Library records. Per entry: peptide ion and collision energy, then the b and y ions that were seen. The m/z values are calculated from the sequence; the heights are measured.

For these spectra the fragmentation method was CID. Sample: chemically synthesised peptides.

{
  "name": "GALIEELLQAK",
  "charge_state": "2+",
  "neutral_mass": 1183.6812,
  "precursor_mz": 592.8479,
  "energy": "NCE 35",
  "mz": [218.150, 242.150, 346.208, 355.234, 459.293, 472.277, 484.277, 528.819, 564.337, 572.377, 613.319, 701.419, 726.403, 830.462, 839.487, 943.546, 967.546, 1038.583, 1056.630],
  "RelativeIntensity": [0.180, 0.250, 0.650, 0.230, 0.630, 0.090, 0.170, 0.290, 0.020, 0.170, 0.120, 0.340, 0.550, 1.000, 0.920, 0.310, 0.380, 0.240, 0.020],
  "annotation": ["y2", "b3", "y3", "b4", "y4", "y8 2+", "b5", "y9 2+", "y10 2+", "y5", "b6", "y6", "b7", "y7", "b8", "y8", "b9", "b10", "y9"]
}

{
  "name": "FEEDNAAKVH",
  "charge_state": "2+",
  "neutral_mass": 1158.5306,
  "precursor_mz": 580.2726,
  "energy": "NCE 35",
  "mz": [255.145, 277.118, 320.182, 383.240, 406.161, 442.217, 453.204, 454.277, 502.738, 506.738, 521.188, 525.314, 635.231, 639.357, 706.268, 754.384, 777.305, 883.427, 905.400, 1004.468, 1012.469],
  "RelativeIntensity": [0.131, 0.929, 0.036, 0.381, 0.310, 0.631, 0.107, 0.702, 0.071, 0.369, 0.417, 0.262, 0.095, 0.536, 0.107, 0.583, 0.190, 0.893, 0.179, 1.000, 0.083],
  "annotation": ["y2", "b2", "y6 2+", "y3", "b3", "y8 2+", "b8 2+", "y4", "b9 2+", "y9 2+", "b4", "y5", "b5", "y6", "b6", "y7", "b7", "y8", "b8", "b9", "y9"]
}

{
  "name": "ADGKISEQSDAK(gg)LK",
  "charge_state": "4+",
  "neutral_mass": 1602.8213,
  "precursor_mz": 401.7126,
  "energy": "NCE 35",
  "mz": [130.602, 147.113, 187.071, 243.140, 244.093, 251.671, 259.148, 260.197, 286.656, 287.190, 301.835, 344.703, 351.177, 372.188, 373.860, 388.219, 411.554, 415.206, 448.885, 452.248, 454.253, 458.722, 473.260, 485.272, 486.579, 502.335, 511.602, 516.236, 551.754, 560.286, 572.304, 573.372, 616.828, 672.823, 688.399, 701.346, 775.431],
  "RelativeIntensity": [0.020, 0.040, 0.120, 0.020, 0.030, 0.020, 0.020, 0.140, 0.010, 0.080, 0.020, 0.080, 0.030, 0.010, 0.030, 0.440, 0.010, 0.050, 0.070, 0.070, 0.050, 0.030, 1.000, 0.030, 0.040, 0.120, 0.450, 0.240, 0.040, 0.040, 0.020, 0.090, 0.020, 0.020, 0.040, 0.020, 0.030],
  "annotation": ["y2 2+", "y1", "b2", "b5 2+", "b3", "y3 2+", "y6 3+", "y2", "b6 2+", "y4 2+", "y7 3+", "y5 2+", "b7 2+", "b4", "y9 3+", "y6 2+", "y10 3+", "b8 2+", "b12 3+", "y7 2+", "y11 3+", "b9 2+", "y12 3+", "b5", "b13 3+", "y3", "y13 3+", "b10 2+", "b11 2+", "y9 2+", "b6", "y4", "y10 2+", "b12 2+", "y5", "b7", "y6"]
}

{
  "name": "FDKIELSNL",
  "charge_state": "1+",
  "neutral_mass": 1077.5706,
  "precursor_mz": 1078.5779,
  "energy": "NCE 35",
  "mz": [391.198, 504.282, 575.304, 633.324, 688.388, 746.408, 816.483, 833.440, 931.509, 947.483],
  "RelativeIntensity": [0.040, 0.340, 0.090, 0.370, 0.110, 1.000, 0.380, 0.750, 0.030, 0.520],
  "annotation": ["b3", "b4", "y5", "b5", "y6", "b6", "y7", "b7", "y8", "b8"]
}

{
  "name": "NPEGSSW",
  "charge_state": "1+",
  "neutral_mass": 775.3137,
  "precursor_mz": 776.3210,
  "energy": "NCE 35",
  "mz": [292.129, 341.146, 379.161, 398.167, 436.183, 485.199, 565.225, 572.231, 662.278],
  "RelativeIntensity": [0.067, 0.280, 0.013, 0.307, 0.093, 0.560, 0.293, 0.854, 1.000],
  "annotation": ["y2", "b3", "y3", "b4", "y4", "b5", "y5", "b6", "y6"]
}

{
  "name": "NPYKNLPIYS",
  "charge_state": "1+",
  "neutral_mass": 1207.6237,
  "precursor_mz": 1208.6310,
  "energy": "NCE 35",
  "mz": [375.166, 479.250, 503.261, 592.334, 617.304, 706.377, 730.388, 827.441, 834.472, 940.525, 997.535, 1094.588, 1103.588],
  "RelativeIntensity": [0.040, 0.040, 0.080, 0.020, 0.090, 0.010, 1.000, 0.030, 0.370, 0.290, 0.300, 0.170, 0.900],
  "annotation": ["b3", "y4", "b4", "y5", "b5", "y6", "b6", "b7", "y7", "b8", "y8", "y9", "b9"]
}

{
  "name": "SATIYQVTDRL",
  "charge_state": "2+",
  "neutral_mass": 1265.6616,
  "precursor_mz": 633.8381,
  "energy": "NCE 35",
  "mz": [260.124, 288.203, 373.208, 403.230, 504.278, 536.271, 554.803, 568.291, 590.322, 603.346, 664.330, 731.405, 763.398, 864.446, 894.468, 979.473, 1007.552, 1108.600, 1135.574],
  "RelativeIntensity": [0.030, 0.020, 0.060, 0.070, 0.180, 0.060, 0.160, 1.000, 0.030, 0.120, 0.040, 0.130, 0.110, 0.040, 0.350, 0.020, 0.060, 0.020, 0.080],
  "annotation": ["b3", "y2", "b4", "y3", "y4", "b5", "y9 2+", "b10 2+", "y10 2+", "y5", "b6", "y6", "b7", "b8", "y7", "b9", "y8", "y9", "b10"]
}

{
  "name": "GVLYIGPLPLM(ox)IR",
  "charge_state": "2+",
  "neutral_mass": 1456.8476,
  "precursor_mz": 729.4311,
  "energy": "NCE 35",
  "mz": [270.181, 433.245, 435.238, 456.770, 513.312, 546.329, 548.323, 594.844, 603.350, 645.375, 651.386, 700.403, 700.920, 813.487, 855.512, 912.534, 1023.624, 1025.618, 1188.681, 1283.743],
  "RelativeIntensity": [0.060, 0.170, 0.030, 0.020, 0.040, 0.330, 0.010, 0.170, 0.300, 0.240, 0.050, 0.060, 0.060, 0.160, 0.670, 1.000, 0.030, 0.260, 0.030, 0.010],
  "annotation": ["b3", "b4", "y3", "y8 2+", "y9 2+", "b5", "y4", "y10 2+", "b6", "y5", "y11 2+", "b7", "y12 2+", "b8", "y7", "y8", "b10", "y9", "y10", "b12"]
}

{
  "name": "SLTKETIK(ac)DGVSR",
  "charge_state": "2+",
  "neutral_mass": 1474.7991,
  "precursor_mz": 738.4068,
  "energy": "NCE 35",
  "mz": [262.151, 302.171, 361.219, 418.241, 430.266, 472.277, 523.777, 533.268, 559.309, 587.825, 607.835, 638.349, 660.356, 694.891, 703.373, 773.440, 816.457, 917.505, 943.546, 1046.548, 1058.573, 1115.594, 1174.643, 1214.663, 1275.690, 1301.695],
  "RelativeIntensity": [0.050, 0.070, 0.020, 0.620, 0.040, 0.020, 0.040, 0.270, 0.260, 0.310, 0.020, 0.700, 0.120, 0.050, 0.530, 0.100, 0.280, 0.810, 0.130, 1.000, 0.410, 0.010, 0.110, 0.090, 0.080, 0.030],
  "annotation": ["y2", "b3", "y3", "y4", "b4", "b8 2+", "y9 2+", "y5", "b5", "y10 2+", "b11 2+", "y11 2+", "b6", "y12 2+", "y6", "b7", "y7", "y8", "b8", "y9", "b9", "b10", "y10", "b11", "y11", "b12"]
}